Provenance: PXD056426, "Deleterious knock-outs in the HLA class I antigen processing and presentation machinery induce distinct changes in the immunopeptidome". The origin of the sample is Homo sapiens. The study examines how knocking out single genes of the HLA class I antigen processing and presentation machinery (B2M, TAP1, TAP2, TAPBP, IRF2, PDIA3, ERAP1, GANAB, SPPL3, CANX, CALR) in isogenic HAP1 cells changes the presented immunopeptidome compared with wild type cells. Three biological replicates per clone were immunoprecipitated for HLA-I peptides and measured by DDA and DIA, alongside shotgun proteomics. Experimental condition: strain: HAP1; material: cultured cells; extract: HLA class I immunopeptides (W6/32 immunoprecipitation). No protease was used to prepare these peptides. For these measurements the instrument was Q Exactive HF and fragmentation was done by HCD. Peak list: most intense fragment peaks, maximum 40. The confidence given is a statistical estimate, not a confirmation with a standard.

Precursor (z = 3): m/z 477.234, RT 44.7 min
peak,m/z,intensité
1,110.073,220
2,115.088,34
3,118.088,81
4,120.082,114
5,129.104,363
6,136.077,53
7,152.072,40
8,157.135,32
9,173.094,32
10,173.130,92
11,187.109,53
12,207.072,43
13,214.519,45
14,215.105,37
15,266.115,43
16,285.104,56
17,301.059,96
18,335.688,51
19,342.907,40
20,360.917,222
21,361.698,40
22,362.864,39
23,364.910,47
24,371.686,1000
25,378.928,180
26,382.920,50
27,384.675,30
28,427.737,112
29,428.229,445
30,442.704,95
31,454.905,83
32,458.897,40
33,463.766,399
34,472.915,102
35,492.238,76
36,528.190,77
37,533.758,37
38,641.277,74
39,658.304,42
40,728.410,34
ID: HM[Oxidation]QDLKDVTNNV
How sure: very strong, 99%
Modifications: oxidation on M2 | Theoretical neutral mass: 1428.6667 Da | Matched intensity: 16% | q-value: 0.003 | Taxon: Homo sapiens | Precursor neutral mass: 1428.680 Da | Stretches of unproven order: H1-M2, Q3-D4, K6-D7, T9-N11
Ion assignments: Imm-H = 110.073 | y1 = 118.088 | y2-17 = 215.105 | b2 = 285.104 | b7(2+) = 442.704 | b8(2+) = 492.238 | b4 = 528.190 | b9-18(2+) = 533.758 | b5 = 641.277